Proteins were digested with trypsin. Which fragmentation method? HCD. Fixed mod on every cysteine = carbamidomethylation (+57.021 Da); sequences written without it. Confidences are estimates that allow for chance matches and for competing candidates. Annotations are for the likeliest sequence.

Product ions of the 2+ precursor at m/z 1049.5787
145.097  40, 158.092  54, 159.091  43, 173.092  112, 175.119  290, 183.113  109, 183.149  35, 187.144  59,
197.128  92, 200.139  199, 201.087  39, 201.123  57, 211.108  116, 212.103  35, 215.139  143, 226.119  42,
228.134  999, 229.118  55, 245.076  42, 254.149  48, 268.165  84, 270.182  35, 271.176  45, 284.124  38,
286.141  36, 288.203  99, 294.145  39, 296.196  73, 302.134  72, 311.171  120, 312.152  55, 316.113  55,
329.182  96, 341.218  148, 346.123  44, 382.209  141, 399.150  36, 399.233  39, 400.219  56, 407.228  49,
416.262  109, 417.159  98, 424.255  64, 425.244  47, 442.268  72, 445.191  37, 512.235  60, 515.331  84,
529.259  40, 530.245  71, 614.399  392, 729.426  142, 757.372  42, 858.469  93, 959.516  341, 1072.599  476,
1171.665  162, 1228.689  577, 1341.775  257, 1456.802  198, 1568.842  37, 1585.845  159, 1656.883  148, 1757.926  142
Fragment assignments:
145.097,int. TA-CO
158.092,y1-NH3
173.092,int. TA
175.119,y1
187.144,int. IT-CO
197.128,int. IT-H2O
200.139,a2
201.087,int. AE
201.123,int. DL-CO
211.108,b2-NH3
215.139,int. IT
228.134,b2
229.118,int. DL
245.076,int. ED
270.182,int. LGV
271.176,y2-NH3
284.124,int. TAE-H2O
286.141,int. DLG
288.203,y2
302.134,int. TAE
311.171,int. NIT-H2O
316.113,int. AED
329.182,int. NIT
341.218,b3
346.123,int. TED
399.233,y3-NH3
400.219,int. NITA
416.262,y3
417.159,int. TAED
424.255,b4-H2O
425.244,b4-NH3
442.268,b4
445.191,int. TEDV
515.331,y4
614.399,y5
729.426,y6
757.372,b7
858.469,y7
959.516,y8
1072.599,y9
1171.665,y10
1228.689,y11
1341.775,y12
1456.802,y13
1585.845,y14
1656.883,y15
1757.926,y16
Likeliest peptide: INITAEDLGVITEDVVQLR
Posterior probability: 0.99
PTMs: none | Molecular formula: C91H156N24O32 | Monoisotopic mass: 2097.1317 Da | Explained intensity: 87% | Residues whose order the peaks leave open: I1-N2